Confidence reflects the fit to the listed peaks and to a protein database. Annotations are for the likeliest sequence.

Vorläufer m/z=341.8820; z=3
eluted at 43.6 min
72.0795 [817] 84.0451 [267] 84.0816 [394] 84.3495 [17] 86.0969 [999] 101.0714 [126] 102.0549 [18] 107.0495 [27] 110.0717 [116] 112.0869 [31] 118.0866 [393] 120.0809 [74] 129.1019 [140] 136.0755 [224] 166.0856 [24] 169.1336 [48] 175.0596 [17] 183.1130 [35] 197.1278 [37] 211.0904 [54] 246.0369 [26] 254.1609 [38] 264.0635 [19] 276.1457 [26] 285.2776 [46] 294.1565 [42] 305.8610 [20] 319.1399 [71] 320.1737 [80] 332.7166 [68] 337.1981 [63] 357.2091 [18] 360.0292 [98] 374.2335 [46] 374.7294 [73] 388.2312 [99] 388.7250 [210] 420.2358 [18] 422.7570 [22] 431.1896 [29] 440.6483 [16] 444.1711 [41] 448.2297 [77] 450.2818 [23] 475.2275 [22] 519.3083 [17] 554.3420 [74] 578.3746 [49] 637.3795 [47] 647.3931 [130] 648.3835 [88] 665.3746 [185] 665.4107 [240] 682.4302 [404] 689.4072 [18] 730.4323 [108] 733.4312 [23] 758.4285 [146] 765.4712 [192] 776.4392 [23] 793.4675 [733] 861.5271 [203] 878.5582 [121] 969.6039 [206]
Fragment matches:
| m/z | ion |
|---|---|
| 118.0866 | y1 +V |
| 578.3746 | b5 |
| 665.4107 | b6 +S |
| 793.4675 | b7 +Q |
| 647.3931 | b6-H2O |
| 648.3835 | b6-NH3 |
| 776.4392 | b7-NH3 |
| 388.2312 | b7-H2O 2+ |
| 388.7250 | b7-NH3 2+ |
| 765.4712 | a7 |
| 169.1336 | int(PV-CO) |
| 197.1278 | int(PV) |
| 254.1609 | int(PR) |
| 450.2818 | int(PRPV) |
| 665.3746 | int(PRPVSQ) |
| 72.0795 | imm. V |
| 84.0451 | imm. Q-NH3 |
| 84.0816 | imm. K-NH3 |
| 86.0969 | imm. L/I |
| 101.0714 | imm. Q |
| 112.0869 | imm. R-NH3 |
Best candidate: KPRPVSQLV [99%]
Error: +0.5 ppm | Share of listed intensity explained: 63% | Bonds covered: 4 of 8 | From protein: YY1-associated factor 2 (YAF2, Q8IY57) | Species: Homo sapiens | Measured neutral mass: 1022.624 Da | Order not shown by the fragments: K1-V5

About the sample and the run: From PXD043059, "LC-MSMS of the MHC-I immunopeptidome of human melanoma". Source species: Homo sapiens. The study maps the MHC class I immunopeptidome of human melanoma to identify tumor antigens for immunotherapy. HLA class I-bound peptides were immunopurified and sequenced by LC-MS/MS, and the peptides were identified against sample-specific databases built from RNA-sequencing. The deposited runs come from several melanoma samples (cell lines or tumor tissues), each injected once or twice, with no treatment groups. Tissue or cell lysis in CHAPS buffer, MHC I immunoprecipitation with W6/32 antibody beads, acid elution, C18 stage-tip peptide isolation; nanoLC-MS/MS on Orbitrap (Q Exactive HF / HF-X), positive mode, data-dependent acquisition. Recorded for this sample: extract: MHC class I immunoprecipitated peptides. Sample preparation did not include digestion with a protease.